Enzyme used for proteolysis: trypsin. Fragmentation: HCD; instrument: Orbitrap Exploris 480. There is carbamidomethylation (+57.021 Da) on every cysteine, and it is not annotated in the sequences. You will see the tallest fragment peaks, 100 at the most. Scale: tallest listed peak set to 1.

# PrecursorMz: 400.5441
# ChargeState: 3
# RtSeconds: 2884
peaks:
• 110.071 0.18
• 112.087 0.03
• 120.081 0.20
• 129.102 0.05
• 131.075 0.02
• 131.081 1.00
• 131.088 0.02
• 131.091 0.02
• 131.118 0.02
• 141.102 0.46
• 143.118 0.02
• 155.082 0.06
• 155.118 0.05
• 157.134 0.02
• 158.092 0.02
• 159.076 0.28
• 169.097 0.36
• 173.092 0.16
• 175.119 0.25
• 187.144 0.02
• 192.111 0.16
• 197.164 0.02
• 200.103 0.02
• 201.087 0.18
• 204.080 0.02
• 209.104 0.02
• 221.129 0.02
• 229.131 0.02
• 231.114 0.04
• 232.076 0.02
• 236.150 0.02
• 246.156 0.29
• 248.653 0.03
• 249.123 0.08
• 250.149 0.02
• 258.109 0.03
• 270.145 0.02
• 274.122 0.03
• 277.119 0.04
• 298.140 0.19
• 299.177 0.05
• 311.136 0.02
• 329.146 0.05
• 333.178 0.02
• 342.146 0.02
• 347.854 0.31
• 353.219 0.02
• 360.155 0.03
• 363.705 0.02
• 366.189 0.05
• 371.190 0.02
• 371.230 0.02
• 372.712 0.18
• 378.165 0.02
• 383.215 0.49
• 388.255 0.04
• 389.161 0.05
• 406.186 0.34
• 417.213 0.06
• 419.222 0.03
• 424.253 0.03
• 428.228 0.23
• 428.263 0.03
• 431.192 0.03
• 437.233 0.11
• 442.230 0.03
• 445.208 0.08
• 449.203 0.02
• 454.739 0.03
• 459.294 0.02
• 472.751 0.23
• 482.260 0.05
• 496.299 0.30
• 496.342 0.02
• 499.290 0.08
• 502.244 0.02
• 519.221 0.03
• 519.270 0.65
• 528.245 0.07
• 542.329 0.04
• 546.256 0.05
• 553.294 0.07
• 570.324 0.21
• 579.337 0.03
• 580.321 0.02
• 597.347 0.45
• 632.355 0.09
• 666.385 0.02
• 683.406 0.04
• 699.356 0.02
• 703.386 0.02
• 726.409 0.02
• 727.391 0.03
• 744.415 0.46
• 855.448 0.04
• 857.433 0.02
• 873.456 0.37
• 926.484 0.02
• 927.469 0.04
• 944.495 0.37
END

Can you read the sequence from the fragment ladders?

Precursor: m/z 400.5441; charge: 3+; neutral mass: 1198.610 Da.

Beginning at water plus a proton (19.018), read the y ions from the C-terminus:
y1 175.119: +156.101 = R
y2 246.156: +71.037 = A
y3 383.215: +137.059 = H
y4 496.299: +113.084 = L/I
y5 597.347: +101.048 = T
y6 744.415: +147.068 = F
y7 873.456: +129.041 = E
y8 944.495: +71.039 = A
From the end of the y ladder to the whole peptide (MH+): 255.12 = an unassigned stretch

That gives <gap 255.12>AEFTLHAR; these steps do not settle the rest. L stands for leucine or isoleucine, which have the same mass.

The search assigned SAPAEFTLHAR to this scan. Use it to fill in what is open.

255.12 Da is SAP, whose residues add up to 255.122.
Calculated mass 1198.609 Da; observed 1198.610 Da.

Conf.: secure
Interpreted peaks:
110.071,immonium H
112.087,immonium R-17
120.081,immonium F
131.081,a2
141.102,int(AP-28)
158.092,y1-17
159.076,b2
169.097,int(AP)
173.092,int(AE-28)
175.119,y1
192.111,y3(2+)
201.087,int(AE)
209.104,int(HA)
221.129,int(FT-28)
229.131,y2-17
231.114,int(FT-18)
246.156,y2
248.653,y4(2+)
249.123,int(FT)
277.119,int(EF)
298.140,int(PAE)
299.177,y5(2+)
347.854,y9(3+)
360.155,int(EFT-18)
363.705,y6-18(2+)
366.189,y3-17
372.712,y6(2+)
378.165,int(EFT)
383.215,y3
428.228,y7-18(2+)
437.233,y7(2+)
445.208,int(PAEF)
449.203,int(AEFT)
472.751,y8(2+)
496.299,y4
546.256,int(PAEFT)
579.337,y5-18
580.321,y5-17
597.347,y5
726.409,y6-18
727.391,y6-17
744.415,y6
855.448,y7-18
873.456,y7
926.484,y8-18
927.469,y8-17
944.495,y8
Probable second peptide in the scan: KLEQAILCAR [z=3] - b3 371.230, y3 406.186, b4 499.290, y4 519.270, b5 570.324, y5 632.355, b6 683.406